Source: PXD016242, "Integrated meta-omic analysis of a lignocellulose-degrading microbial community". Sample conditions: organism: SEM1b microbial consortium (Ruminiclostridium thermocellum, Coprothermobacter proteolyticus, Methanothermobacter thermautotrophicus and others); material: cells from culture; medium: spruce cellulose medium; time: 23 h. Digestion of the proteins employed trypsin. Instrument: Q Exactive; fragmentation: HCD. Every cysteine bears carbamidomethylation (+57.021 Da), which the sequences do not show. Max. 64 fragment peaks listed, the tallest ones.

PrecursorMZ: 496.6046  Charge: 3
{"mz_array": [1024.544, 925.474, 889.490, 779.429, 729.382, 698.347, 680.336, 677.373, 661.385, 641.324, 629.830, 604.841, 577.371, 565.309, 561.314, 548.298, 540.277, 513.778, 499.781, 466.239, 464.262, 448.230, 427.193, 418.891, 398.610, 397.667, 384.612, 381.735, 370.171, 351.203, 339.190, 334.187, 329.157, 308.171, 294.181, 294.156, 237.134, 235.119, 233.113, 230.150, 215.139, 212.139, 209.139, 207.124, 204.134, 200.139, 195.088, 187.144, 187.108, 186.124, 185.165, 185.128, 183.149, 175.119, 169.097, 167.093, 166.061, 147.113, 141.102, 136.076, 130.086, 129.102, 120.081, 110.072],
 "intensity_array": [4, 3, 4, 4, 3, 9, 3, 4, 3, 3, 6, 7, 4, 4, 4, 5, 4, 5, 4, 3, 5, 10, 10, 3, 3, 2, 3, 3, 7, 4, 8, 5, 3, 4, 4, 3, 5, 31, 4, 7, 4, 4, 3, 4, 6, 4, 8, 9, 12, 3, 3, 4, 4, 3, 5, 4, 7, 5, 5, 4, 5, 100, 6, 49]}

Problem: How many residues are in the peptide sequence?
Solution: The peptide has 14 residues.

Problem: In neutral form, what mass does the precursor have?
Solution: Take the m/z, subtract 1.00728, multiply what remains by 3, and you get 1486.792 Da.

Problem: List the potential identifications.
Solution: TKPHVNIGTIGHVD (98%)

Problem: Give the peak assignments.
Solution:
- Imm-H, 110.072
- b2-H2O, 212.139
- b2, 230.150
- y2, 233.113
- internal-GHV, 294.156
- internal-IGH, 308.171
- internal-PHV, 334.187
- b6^2, 339.190
- y3, 370.171
- y4, 427.193
- internal-PHVN, 448.230
- b4, 464.262
- y5, 540.277
- internal-PHVNI, 561.314
- y12^2, 629.830
- y6, 641.324
- b6, 677.373
- y7-H2O, 680.336
- y7, 698.347
- y9, 925.474
- y10, 1024.544

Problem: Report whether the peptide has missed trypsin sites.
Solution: No missed cleavages.

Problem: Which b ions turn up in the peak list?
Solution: b2, b4 and b6.

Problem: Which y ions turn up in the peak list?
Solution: y2, y3, y4, y5, y6, y7, y9, y10 and y12.